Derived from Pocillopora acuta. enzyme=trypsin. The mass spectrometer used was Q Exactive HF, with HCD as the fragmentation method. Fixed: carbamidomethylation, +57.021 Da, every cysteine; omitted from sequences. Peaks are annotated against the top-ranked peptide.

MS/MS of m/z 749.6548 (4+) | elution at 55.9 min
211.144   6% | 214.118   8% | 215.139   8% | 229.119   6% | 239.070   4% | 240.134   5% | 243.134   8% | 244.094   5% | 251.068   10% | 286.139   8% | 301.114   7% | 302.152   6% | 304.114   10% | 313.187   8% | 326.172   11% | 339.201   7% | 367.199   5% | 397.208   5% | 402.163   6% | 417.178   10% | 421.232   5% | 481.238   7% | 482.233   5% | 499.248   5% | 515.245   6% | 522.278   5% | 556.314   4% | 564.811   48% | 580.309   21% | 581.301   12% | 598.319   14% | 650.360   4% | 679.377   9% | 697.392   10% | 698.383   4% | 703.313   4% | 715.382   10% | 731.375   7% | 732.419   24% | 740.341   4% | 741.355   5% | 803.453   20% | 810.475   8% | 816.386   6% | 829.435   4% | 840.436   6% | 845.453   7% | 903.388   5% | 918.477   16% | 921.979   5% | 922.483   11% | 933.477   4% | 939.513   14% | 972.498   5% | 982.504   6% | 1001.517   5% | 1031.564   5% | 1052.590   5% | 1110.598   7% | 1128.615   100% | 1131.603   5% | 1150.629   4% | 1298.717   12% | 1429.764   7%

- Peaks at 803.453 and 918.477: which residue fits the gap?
  Gap of 115.024 observed, consistent with residue mass 115.027 for aspartate (D).

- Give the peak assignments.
  1128.615 = y10 | 564.811 = y10^2 | 732.419 = y6 | 580.309 = b6-H2O | 803.453 = y7 | 918.477 = y8 | 939.513 = b9 | 598.319 = b6 | 581.301 = b6-NH3 | 1298.717 = y12 | 922.483 = b9-NH3 | 326.172 = internal PLD | 715.382 = y13^2 | 697.392 = b7 | 417.178 = internal DIMG | 679.377 = b7-H2O | 215.139 = internal LT | 313.187 = internal VVN | 243.134 = internal LE | 810.475 = b8 | 286.139 = b3 | 214.118 = internal VN | 1429.764 = y13 | 481.238 = b5-H2O | 301.114 = internal GQD | 1110.598 = y10-H2O | 302.152 = internal IMG | 402.163 = internal TGQD | 211.144 = internal IP | 229.119 = internal DI | 1031.564 = y9 | 499.248 = b5 | 921.979 = y17^2 | 421.232 = y3 | 972.498 = y18^2 | 367.199 = b4-H2O | 1052.590 = b10 | 522.278 = y4 | 244.094 = internal QD | 397.208 = internal PLDA | 829.435 = y15^2

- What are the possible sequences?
  EGVVNVVLELTGQDIMGIPLDAPLTHHK [very strong]

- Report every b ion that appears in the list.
  b3, b5, b6, b7, b8, b9 and b10.